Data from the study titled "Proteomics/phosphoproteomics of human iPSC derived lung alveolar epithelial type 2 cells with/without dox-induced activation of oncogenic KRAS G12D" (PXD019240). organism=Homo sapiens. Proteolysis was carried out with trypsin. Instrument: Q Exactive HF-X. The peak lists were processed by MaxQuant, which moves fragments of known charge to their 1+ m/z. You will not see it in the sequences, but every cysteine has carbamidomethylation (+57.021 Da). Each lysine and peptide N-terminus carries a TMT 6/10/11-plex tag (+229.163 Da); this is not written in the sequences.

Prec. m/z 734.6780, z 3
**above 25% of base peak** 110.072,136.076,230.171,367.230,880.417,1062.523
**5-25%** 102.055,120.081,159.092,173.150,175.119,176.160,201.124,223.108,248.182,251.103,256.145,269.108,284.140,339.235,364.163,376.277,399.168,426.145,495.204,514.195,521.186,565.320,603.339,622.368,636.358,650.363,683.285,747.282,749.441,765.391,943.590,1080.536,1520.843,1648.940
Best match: HPWDDISYVLPEHM(ox)SM
How sure: 85%
Competing matches: HPWDDISYVLPEHMSM(ox) - 5%
The fragments leave the site open.
Mods: oxidation on M14
Chemical formula: C96[13C]4H145N22[15N]O29S2
Explained intensity: 77%
Bond coverage: 7 of 15
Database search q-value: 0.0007
Protein match: ATP-citrate synthase (ACLY, P53396)
Location: 1086-1101
Organism: Homo sapiens
Neutral mass: 2201.012 Da
Order not shown by the fragments: P2-W3, I6-S7, Y8-L10, P11-E12, H13-M16
Assignments (first sequence): 102.055 imm. E; 110.072 imm. H; 136.076 imm. Y; 159.092 imm. W; 201.124 int. IS; 223.108 int. SY-CO; 230.171 tag ion; 251.103 int. SY; 256.145 int. PW-CO; 284.140 int. PW; 339.235 a1; 364.163 int. PEH; 367.230 b1; 399.168 int. PWD; 514.195 int. PWDD; 521.186 y4; 622.368 a3; 650.363 b3; 683.285 y6-CH4SO; 747.282 y6; 765.391 b4; 880.417 b5; 1062.523 b7-H2O; 1080.536 b7